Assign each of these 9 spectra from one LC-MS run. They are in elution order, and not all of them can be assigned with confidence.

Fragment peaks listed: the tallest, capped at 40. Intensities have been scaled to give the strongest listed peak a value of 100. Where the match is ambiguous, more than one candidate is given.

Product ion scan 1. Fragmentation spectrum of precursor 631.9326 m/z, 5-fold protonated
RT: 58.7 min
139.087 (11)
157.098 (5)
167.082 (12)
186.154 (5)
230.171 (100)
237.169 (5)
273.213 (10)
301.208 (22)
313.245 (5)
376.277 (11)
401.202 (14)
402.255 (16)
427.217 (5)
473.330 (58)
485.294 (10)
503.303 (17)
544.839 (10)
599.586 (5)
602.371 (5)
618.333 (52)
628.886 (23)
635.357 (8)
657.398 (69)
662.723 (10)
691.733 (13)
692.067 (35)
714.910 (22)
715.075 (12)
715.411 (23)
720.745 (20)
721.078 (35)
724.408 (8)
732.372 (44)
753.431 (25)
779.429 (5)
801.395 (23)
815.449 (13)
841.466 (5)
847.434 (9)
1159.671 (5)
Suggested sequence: (tmt)-ATTDNS(ph)PSSK(tmt)AEDGPAK(tmt)EEPK(tmt) (prob. 95%)
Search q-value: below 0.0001
Assignments:
230.17 tag ion
237.17 y2(2+)
273.21 a1
301.21 b1
376.28 y1
402.26 b2
473.33 y2
485.29 b3-H2O
503.30 b3
544.84 y5(2+)
602.37 y3
618.33 b4
628.89 y7(2+)
657.40 y8(2+)
662.72 y12(3+)
691.73 y13(3+)
714.91 y9(2+)
715.41 y9(2+)+i
720.75 y14(3+)
721.08 y14(3+)+i
732.37 b5
779.43 y10(2+)
801.40 b6-H3PO4

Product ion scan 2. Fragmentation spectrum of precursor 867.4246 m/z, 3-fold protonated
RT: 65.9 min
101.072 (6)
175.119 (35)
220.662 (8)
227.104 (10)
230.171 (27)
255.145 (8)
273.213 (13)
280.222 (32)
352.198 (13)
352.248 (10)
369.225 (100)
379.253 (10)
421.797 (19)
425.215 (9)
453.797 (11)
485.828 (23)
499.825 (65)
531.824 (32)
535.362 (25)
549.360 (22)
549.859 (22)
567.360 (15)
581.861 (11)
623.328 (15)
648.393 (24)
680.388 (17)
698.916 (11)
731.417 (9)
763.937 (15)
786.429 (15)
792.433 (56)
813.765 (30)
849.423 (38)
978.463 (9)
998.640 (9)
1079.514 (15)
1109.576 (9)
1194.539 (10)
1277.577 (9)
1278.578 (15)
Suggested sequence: (tmt)-K(tmt)M(ox)SLQVM(ox)DTEPEGQS(ph)PPR (prob. 90%)
Assignments:
101.07 Q immonium
175.12 y1
230.17 tag ion
255.15 y2-NH3
352.20 y3-NH3
369.23 y3
425.22 y8-H3PO4(2+)
531.82 b5(2+)
623.33 y6-H3PO4
849.42 y8-H3PO4
978.46 y9-H3PO4
998.64 b5-CH4SO
1079.51 y10-H3PO4
1194.54 y11-H3PO4

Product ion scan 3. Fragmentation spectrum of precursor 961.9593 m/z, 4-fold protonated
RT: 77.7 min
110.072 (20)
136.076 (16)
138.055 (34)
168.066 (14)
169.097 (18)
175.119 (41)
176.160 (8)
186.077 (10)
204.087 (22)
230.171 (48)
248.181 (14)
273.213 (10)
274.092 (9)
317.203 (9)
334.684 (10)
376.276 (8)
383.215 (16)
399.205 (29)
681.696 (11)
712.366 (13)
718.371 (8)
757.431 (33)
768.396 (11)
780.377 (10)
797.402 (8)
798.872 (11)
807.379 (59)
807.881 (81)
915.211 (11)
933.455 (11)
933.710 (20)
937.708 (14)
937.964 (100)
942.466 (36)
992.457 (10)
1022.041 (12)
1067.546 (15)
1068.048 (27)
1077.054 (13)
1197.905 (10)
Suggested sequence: (tmt)-SGPRPPYK(tmt)GDIYC(cam)S(ph)DPALYC(cam)PDEREHAR (prob. 55%); or (tmt)-SGPRPPYK(tmt)GDIY(ph)C(cam)SDPALYC(cam)PDEREHAR (prob. 30%)
Assignments, taking the likeliest candidate:
110.07 H immonium
136.08 Y immonium
175.12 y1
230.17 tag ion
317.20 b1
334.68 y5(2+)
383.22 y3
399.21 y6(2+)
757.43 b10(2+)
780.38 y6-NH3
797.40 y6
798.87 y13-NH3(2+)
807.38 y13(2+)
807.88 y13(2+)+i
992.46 y8-NH3
1067.55 b15-H3PO4(2+)
1068.05 b15-H3PO4(2+)+i

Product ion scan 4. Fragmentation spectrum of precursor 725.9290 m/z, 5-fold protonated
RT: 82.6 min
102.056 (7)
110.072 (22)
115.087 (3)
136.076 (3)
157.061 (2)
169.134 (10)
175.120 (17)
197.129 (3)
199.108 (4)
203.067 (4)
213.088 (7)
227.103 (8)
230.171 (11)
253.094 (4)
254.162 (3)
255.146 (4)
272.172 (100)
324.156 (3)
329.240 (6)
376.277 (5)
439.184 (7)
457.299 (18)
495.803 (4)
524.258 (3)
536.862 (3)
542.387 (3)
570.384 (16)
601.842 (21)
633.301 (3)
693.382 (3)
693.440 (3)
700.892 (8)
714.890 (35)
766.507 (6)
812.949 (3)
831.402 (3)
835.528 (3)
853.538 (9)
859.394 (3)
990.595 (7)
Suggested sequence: (tmt)-VQIPVSHPDPEPVSDNEDDSY(ph)DEEVHDPR (prob. 65%); or (tmt)-VQIPVSHPDPEPVSDNEDDS(ph)YDEEVHDPR (prob. 10%); or (tmt)-VQIPVSHPDPEPVS(ph)DNEDDSYDEEVHDPR (prob. 10%)
Assignments, taking the likeliest candidate:
102.06 E immonium
110.07 H immonium
136.08 Y immonium
169.13 internal-PV-CO
175.12 y1
197.13 internal-PV
199.11 internal-PE-CO
203.07 internal-SD
213.09 internal-PD
227.10 internal-PE
230.17 tag ion
253.09 internal-HD
254.16 y2-H2O
255.15 y2-NH3
272.17 y2
324.16 internal-PEP
329.24 b1
439.18 internal-PDPE
457.30 b2
495.80 b7(2+)
524.26 y4
542.39 a3
570.38 b3
601.84 b9(2+)
633.30 internal-PVSHPD
714.89 b11(2+)
766.51 b5
812.95 b13(2+)
835.53 b6-H2O
853.54 b6
990.60 b7

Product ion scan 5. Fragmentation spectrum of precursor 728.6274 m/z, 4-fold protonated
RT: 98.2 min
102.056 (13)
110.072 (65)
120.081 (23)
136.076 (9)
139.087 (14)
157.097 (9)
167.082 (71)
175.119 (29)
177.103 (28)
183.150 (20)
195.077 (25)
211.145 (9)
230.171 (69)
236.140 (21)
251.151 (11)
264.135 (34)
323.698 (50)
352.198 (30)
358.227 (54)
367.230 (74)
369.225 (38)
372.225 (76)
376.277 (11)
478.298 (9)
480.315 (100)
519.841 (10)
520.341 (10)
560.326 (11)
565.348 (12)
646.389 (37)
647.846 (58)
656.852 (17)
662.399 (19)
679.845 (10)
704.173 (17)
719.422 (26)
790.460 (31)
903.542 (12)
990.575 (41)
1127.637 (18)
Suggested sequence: (tmt)-HLPS(ph)PPLTQEM(ox)DLHSIAGPPVPPR (prob. 99%)
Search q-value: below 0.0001
Assignments:
102.06 E immonium
110.07 H immonium
175.12 y1
183.15 internal-LP-CO
211.15 internal-LP
230.17 tag ion
251.15 internal-LH
323.70 b4-H3PO4(2+)
352.20 y3-NH3
367.23 b1
369.23 y3
372.23 b5-H3PO4(2+)
480.32 b2
565.35 y5
646.39 b4-H3PO4
662.40 y6
719.42 y7
790.46 y8
903.54 y9
990.58 y10
1127.64 y11

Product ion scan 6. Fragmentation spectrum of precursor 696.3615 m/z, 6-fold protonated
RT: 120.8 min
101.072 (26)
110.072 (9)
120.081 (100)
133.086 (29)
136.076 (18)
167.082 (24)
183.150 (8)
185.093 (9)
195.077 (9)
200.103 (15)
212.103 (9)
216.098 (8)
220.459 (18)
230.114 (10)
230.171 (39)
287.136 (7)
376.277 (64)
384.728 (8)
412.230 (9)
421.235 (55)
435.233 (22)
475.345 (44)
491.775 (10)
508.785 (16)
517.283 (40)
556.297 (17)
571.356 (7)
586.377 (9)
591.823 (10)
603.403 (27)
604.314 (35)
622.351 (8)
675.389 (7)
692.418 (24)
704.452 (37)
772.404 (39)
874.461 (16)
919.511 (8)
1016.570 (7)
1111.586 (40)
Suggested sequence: (tmt)-TADSVS(ph)PLEPPTK(tmt)DTFPSAFASGAAQQTQTQVK(tmt) (prob. 90%)
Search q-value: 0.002
Assignments:
101.07 Q immonium
120.08 F immonium
167.08 internal-PS-H2O
185.09 internal-PS
200.10 internal-AQ
212.10 internal-QT-H2O
216.10 internal-ASG
230.11 internal-QT
230.17 tag ion
287.14 internal-ASGA
376.28 y1
475.35 y2
517.28 b3
586.38 y3-NH3
603.40 y3
604.31 b4
622.35 y9-NH3(2+)
675.39 internal-TK(tmt)DT
704.45 y4
772.40 b6-H3PO4
874.46 y15-NH3(2+)
919.51 internal-PTK(tmt)DTF
1111.59 b9-H3PO4

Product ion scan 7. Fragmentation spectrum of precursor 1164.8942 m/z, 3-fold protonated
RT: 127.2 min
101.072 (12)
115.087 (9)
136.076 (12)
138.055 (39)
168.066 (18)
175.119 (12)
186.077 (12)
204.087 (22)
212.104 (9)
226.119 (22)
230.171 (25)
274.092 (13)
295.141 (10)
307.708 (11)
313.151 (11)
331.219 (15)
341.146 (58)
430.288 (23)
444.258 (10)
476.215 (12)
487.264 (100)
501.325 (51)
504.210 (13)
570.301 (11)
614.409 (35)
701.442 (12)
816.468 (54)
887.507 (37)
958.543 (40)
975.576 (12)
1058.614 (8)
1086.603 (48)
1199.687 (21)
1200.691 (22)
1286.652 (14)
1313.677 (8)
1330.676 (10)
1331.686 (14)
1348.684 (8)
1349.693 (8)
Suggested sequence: (tmt)-TVAISDAAQLPQDYC(cam)TTPGGTLFSTT(ph)PGGTR (prob. 65%); or (tmt)-TVAISDAAQLPQDYC(cam)TT(ph)PGGTLFSTTPGGTR (prob. 10%)
Assignments, taking the likeliest candidate:
101.07 Q immonium
136.08 Y immonium
175.12 y1
212.10 internal-PGG
226.12 internal-PQ
230.17 tag ion
313.15 internal-TPGG
331.22 b1
341.15 internal-PQD
430.29 b2
487.26 y5
501.33 b3
504.21 internal-PQDY
570.30 y6-H3PO4
614.41 b4
701.44 b5
816.47 b6
887.51 b7
958.54 b8
1058.61 a9
1086.60 b9
1199.69 b10
1200.69 b10+i
1330.68 y14-H3PO4
1331.69 y14-H3PO4+i

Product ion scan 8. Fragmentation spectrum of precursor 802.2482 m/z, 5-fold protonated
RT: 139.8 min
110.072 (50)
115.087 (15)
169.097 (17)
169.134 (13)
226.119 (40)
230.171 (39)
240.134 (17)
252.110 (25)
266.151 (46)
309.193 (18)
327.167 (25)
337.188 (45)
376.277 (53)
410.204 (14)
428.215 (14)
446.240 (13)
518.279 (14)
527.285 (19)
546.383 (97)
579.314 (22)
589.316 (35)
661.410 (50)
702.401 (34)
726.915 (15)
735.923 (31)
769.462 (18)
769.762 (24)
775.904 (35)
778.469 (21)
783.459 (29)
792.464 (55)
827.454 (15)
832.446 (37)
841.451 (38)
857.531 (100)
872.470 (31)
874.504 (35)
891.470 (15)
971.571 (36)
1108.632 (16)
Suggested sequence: (tmt)-NSSAITS(ph)PK(tmt)GSLPPAALEPQTTVIHNPVDGIK(tmt) (prob. 55%); or (tmt)-NSSAIT(ph)SPK(tmt)GSLPPAALEPQTTVIHNPVDGIK(tmt) (prob. 30%)
Assignments, taking the likeliest candidate:
110.07 H immonium
169.10 internal-PA
226.12 internal-PQ
230.17 tag ion
240.13 internal-PAA
252.11 internal-HN
266.15 internal-PPA
327.17 internal-PQT
337.19 internal-PPAA
376.28 y1
428.22 internal-PQTT
518.28 b3
527.29 internal-PQTTV
546.38 y3
579.31 internal-PPAALE
589.32 b4
661.41 y4
702.40 b5
735.92 b11-H3PO4(2+)
775.90 b11-H2O(2+)
792.46 b12-H3PO4(2+)
832.45 b12-H2O(2+)
841.45 b12(2+)
857.53 y6
872.47 b7-H3PO4
874.50 y14(2+)
971.57 y7
1108.63 y8

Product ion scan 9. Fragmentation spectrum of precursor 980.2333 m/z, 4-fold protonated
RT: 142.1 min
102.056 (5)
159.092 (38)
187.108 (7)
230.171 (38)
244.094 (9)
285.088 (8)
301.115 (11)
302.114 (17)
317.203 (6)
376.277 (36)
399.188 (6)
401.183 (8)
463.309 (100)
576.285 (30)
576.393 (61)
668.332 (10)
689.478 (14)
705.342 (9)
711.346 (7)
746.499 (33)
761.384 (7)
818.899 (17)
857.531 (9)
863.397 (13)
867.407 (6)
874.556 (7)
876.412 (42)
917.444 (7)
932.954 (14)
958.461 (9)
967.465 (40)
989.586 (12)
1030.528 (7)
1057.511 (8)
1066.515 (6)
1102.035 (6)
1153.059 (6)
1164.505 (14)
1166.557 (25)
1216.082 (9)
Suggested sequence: (tmt)-SSGDGTEWDK(tmt)DDLS(ph)PTAEVWDVDQGLISK(tmt) (prob. 95%)
Assignments:
102.06 E immonium
159.09 W immonium
230.17 tag ion
244.09 internal-DQ
301.12 internal-DQG
302.11 internal-WD
317.20 b1
376.28 y1
399.19 internal-PTAE
401.18 internal-VWD
463.31 y2
576.29 b4
576.39 y3
689.48 y4
746.50 y5
761.38 b10(2+)
818.90 b11(2+)
857.53 y6-NH3
863.40 b7
867.41 b12-H2O(2+)
874.56 y6
876.41 b12(2+)
932.95 b13(2+)
967.47 b14-H3PO4(2+)
989.59 y7
1066.52 b16-H3PO4(2+)
1102.04 b17-H3PO4(2+)
1164.51 b9
1166.56 b18-H3PO4(2+)
1216.08 b19-H3PO4(2+)

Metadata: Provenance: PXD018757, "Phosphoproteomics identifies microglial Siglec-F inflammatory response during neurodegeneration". Derived from Mus musculus. Experimental condition: method: TMT labelled, phosphopeptide enrichment, LC-MS/MS. Proteins were digested with trypsin. The data were collected using HCD fragmentation.